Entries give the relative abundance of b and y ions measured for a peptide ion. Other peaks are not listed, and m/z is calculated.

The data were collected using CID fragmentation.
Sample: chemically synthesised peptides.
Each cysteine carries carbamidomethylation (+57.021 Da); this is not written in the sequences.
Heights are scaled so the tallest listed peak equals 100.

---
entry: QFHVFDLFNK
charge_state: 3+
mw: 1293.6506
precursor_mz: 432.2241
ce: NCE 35
mz_values: [131.081, 147.113, 204.616, 207.100, 256.634, 261.156, 261.158, 276.134, 318.671, 330.169, 387.682, 392.205, 408.224, 413.193, 441.740, 444.224, 510.269, 512.262, 521.308, 583.803, 636.335, 659.330, 774.357, 783.404, 882.472, 887.441, 1019.531, 1034.509]
intensity_values: [1, 3, 4, 1, 2, 25, 25, 1, 5, 16, 12, 24, 100, 26, 14, 5, 9, 9, 41, 21, 55, 1, 5, 20, 2, 1, 1, 1]
assignment: ["y2^2", "y1", "y3^2", "b3^2", "b4^2", "y2", "y4^2", "b2", "y5^2", "b5^2", "b6^2", "y6^2", "y3", "b3", "y7^2", "b7^2", "y8^2", "b4", "y4", "y9^2", "y5", "b5", "b6", "y6", "y7", "b7", "y8", "b8"]

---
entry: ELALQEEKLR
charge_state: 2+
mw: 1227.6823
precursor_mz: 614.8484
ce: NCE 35
mz_values: [175.119, 243.134, 288.203, 314.171, 401.725, 416.298, 427.255, 458.267, 471.251, 493.785, 545.341, 550.327, 555.314, 674.383, 684.356, 802.442, 813.399, 915.526, 941.494, 986.563, 1054.578, 1099.647]
intensity_values: [2, 13, 17, 25, 8, 36, 7, 45, 1, 98, 35, 39, 8, 72, 7, 100, 11, 42, 5, 44, 13, 1]
assignment: ["y1", "b2", "y2", "b3", "y6^2", "y3", "b4", "y7^2", "b8^2", "y8^2", "y4", "y9^2", "b5", "y5", "b6", "y6", "b7", "y7", "b8", "y8", "b9", "y9"]

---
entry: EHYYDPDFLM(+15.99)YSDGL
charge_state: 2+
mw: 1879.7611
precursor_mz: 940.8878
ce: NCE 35
mz_values: [267.109, 304.150, 391.182, 430.172, 460.675, 534.209, 554.246, 590.751, 593.235, 664.269, 701.281, 708.262, 745.800, 789.316, 805.315, 814.365, 846.830, 875.341, 876.367, 920.342, 961.434, 1067.411, 1076.460, 1173.513, 1180.495, 1288.540, 1327.530, 1451.604, 1490.593, 1577.625, 1614.667, 1692.652, 1749.674, 1751.726]
intensity_values: [1, 3, 9, 13, 1, 1, 37, 3, 13, 13, 44, 80, 13, 20, 21, 44, 45, 48, 10, 21, 12, 60, 2, 100, 85, 24, 78, 4, 45, 10, 2, 1, 1, 1]
assignment: ["b2", "y3", "y4", "b3", "b7^2", "b8^2", "y5", "b9^2", "b4", "b10^2", "y6", "b5", "b11^2", "b12^2", "b6", "y7", "b13^2", "b14^2", "y14^2", "b7", "y8", "b8", "y9", "y10", "b9", "y11", "b10", "y12", "b11", "b12", "y13", "b13", "b14", "y14"]

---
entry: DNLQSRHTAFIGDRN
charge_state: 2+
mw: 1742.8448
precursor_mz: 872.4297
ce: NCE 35
mz_values: [289.162, 343.161, 404.189, 426.210, 447.227, 461.210, 471.220, 512.252, 558.252, 574.294, 585.786, 593.807, 637.323, 642.328, 670.839, 701.353, 714.353, 721.363, 757.895, 792.400, 806.403, 851.412, 893.448, 952.460, 1023.497, 1030.506, 1170.565, 1186.608, 1273.640, 1283.649, 1340.671, 1401.698, 1455.698]
intensity_values: [5, 1, 1, 1, 1, 2, 1, 1, 1, 1, 2, 1, 2, 1, 1, 3, 5, 2, 6, 6, 100, 6, 2, 1, 2, 6, 3, 1, 2, 3, 4, 1, 16]
assignment: ["y2", "b3", "y3", "b7^2", "y8^2", "y4", "b4", "b9^2", "b5", "y5", "b10^2", "y10^2", "y11^2", "b11^2", "b12^2", "y12^2", "b6", "y6", "y13^2", "y7", "b14^2", "b7", "y8", "b8", "b9", "y9", "b10", "y10", "y11", "b11", "b12", "y12", "b13"]

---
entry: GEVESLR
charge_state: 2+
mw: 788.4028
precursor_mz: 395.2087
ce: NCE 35
mz_values: [175.119, 187.071, 252.642, 286.140, 288.203, 302.177, 366.698, 375.235, 415.182, 502.214, 504.278, 603.346, 615.298]
intensity_values: [3, 50, 1, 22, 3, 39, 1, 22, 9, 2, 57, 100, 2]
assignment: ["y1", "b2", "y4^2", "b3", "y2", "y5^2", "y6^2", "y3", "b4", "b5", "y4", "y5", "b6"]

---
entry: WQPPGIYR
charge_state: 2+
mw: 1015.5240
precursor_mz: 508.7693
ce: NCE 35
mz_values: [175.119, 303.174, 315.145, 338.182, 351.700, 412.198, 415.730, 451.266, 566.272, 605.341, 679.356, 702.393, 830.452, 842.420]
intensity_values: [1, 1, 43, 1, 12, 1, 1, 1, 1, 2, 1, 100, 1, 1]
assignment: ["y1", "y5^2", "b2", "y2", "y6^2", "b3", "y7^2", "y3", "b5", "y5", "b6", "y6", "y7", "b7"]

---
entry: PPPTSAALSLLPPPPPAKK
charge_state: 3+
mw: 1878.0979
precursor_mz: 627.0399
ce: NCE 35
mz_values: [195.113, 222.152, 270.679, 275.208, 292.166, 319.205, 346.245, 367.732, 393.213, 416.258, 443.298, 480.245, 529.342, 540.350, 551.282, 572.858, 637.403, 700.437, 734.456, 735.404, 743.953, 822.436, 831.509, 843.003, 867.003, 891.530, 935.520, 944.593, 1048.604, 1057.677, 1144.709, 1145.656, 1242.709, 1339.762]
intensity_values: [1, 1, 1, 1, 1, 5, 1, 11, 1, 73, 1, 1, 1, 3, 3, 2, 11, 1, 18, 11, 1, 6, 100, 12, 1, 4, 28, 3, 33, 1, 1, 1, 1, 1]
assignment: ["b2", "y4^2", "y5^2", "y2", "b3", "y6^2", "y3", "y7^2", "b4", "y8^2", "y4", "b5", "y10^2", "y5", "b6", "y11^2", "y6", "y14^2", "y7", "b8", "y15^2", "b9", "y8", "y17^2", "b18^2", "y18^2", "b10", "y9", "b11", "y10", "y11", "b12", "b13", "b14"]

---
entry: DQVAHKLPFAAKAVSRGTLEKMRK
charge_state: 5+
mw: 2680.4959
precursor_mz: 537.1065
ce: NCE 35
mz_values: [152.111, 188.121, 217.631, 227.122, 231.135, 244.093, 264.817, 276.132, 281.678, 297.168, 302.513, 303.214, 321.520, 340.180, 343.161, 346.191, 346.200, 373.554, 393.549, 402.564, 402.742, 414.198, 434.254, 435.587, 436.247, 445.248, 453.265, 459.266, 459.926, 481.776, 501.964, 518.782, 525.643, 551.257, 554.301, 559.827, 562.349, 573.993, 589.819, 593.000, 652.877, 653.867, 664.378, 668.391, 679.352, 688.396, 689.385, 691.392, 707.392, 711.089, 738.920, 752.443, 756.776, 780.455, 782.436, 787.962, 792.436, 793.770, 804.476, 813.477, 823.480, 845.804, 856.164, 860.486, 889.489, 897.014, 905.524, 939.521, 945.541, 962.545, 996.063, 1002.083, 1036.557, 1060.584, 1107.595, 1118.646, 1124.632, 1134.660, 1178.632, 1219.713, 1268.203, 1306.727]
intensity_values: [1, 1, 17, 31, 3, 91, 2, 3, 21, 4, 2, 4, 4, 9, 27, 6, 6, 6, 3, 5, 5, 12, 29, 12, 24, 14, 9, 27, 25, 13, 57, 50, 52, 20, 28, 13, 18, 18, 23, 32, 45, 30, 24, 43, 57, 100, 29, 41, 77, 72, 13, 32, 15, 5, 2, 11, 59, 32, 4, 4, 32, 4, 2, 2, 6, 6, 2, 3, 9, 2, 1, 3, 1, 1, 1, 1, 1, 1, 1, 1, 1, 1]
assignment: ["y2^2", "y4^3", "y3^2", "b6^3", "y5^3", "b2", "b7^3", "b5^2", "y4^2", "b8^3", "y7^3", "y2", "y8^3", "b6^2", "b3", "b9^3", "y5^2", "y9^3", "b11^3", "y10^3", "y6^2", "b4", "y3", "y11^3", "b12^3", "b8^2", "y7^2", "y12^3", "b13^3", "y8^2", "y13^3", "b9^2", "y14^3", "b5", "b10^2", "y9^2", "y4", "b16^3", "b11^2", "b17^3", "y11^2", "b12^2", "b19^3", "y18^3", "b6", "y12^2", "b13^2", "y5", "b20^3", "y19^3", "b14^2", "y13^2", "y20^3", "y21^3", "b15^2", "y14^2", "b7", "b22^3", "y6", "y22^3", "y15^2", "b23^3", "y23^3", "b16^2", "b8", "y16^2", "y7", "b18^2", "y17^2", "y8", "b19^2", "y18^2", "b9", "b20^2", "b10", "y9", "b21^2", "y20^2", "b11", "y22^2", "b23^2", "b12"]

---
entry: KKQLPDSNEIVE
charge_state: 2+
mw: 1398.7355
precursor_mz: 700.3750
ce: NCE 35
mz_values: [247.129, 257.197, 360.213, 385.256, 399.229, 456.251, 489.255, 498.340, 520.772, 577.314, 595.393, 603.298, 626.848, 636.328, 690.330, 710.420, 797.452, 805.357, 902.410, 911.495, 1015.494, 1040.537, 1143.553, 1153.621, 1252.690, 1271.648]
intensity_values: [7, 2, 1, 2, 1, 2, 1, 30, 9, 56, 4, 2, 100, 2, 3, 13, 3, 1, 24, 3, 4, 9, 2, 24, 3, 3]
assignment: ["y2", "b2", "y3", "b3", "b7^2", "b8^2", "y4", "b4", "b9^2", "b10^2", "b5", "y5", "b11^2", "y11^2", "y6", "b6", "b7", "y7", "y8", "b8", "y9", "b9", "y10", "b10", "b11", "y11"]

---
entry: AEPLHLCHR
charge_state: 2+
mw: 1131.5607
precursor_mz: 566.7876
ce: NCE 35
mz_values: [175.119, 201.087, 274.645, 293.150, 298.140, 312.178, 361.679, 411.202, 411.224, 418.221, 466.748, 472.209, 531.269, 585.293, 661.367, 722.352, 821.397, 835.436, 932.488, 958.456, 1061.531]
intensity_values: [3, 2, 1, 1, 1, 2, 13, 1, 1, 2, 100, 8, 1, 10, 4, 12, 1, 1, 6, 3, 1]
assignment: ["y1", "b2", "b5^2", "y4^2", "b3", "y2", "y5^2", "b7^2", "b4", "y6^2", "y7^2", "y3", "y8^2", "y4", "b6", "y5", "b7", "y6", "y7", "b8", "y8"]

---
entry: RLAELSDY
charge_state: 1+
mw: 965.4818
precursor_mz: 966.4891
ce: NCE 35
mz_values: [270.192, 297.108, 341.230, 384.140, 470.272, 497.224, 583.356, 626.267, 670.388, 697.304, 785.415, 810.388]
intensity_values: [1, 1, 1, 1, 9, 1, 2, 1, 4, 1, 100, 1]
assignment: ["b2", "y2", "b3", "y3", "b4", "y4", "b5", "y5", "b6", "y6", "b7", "y7"]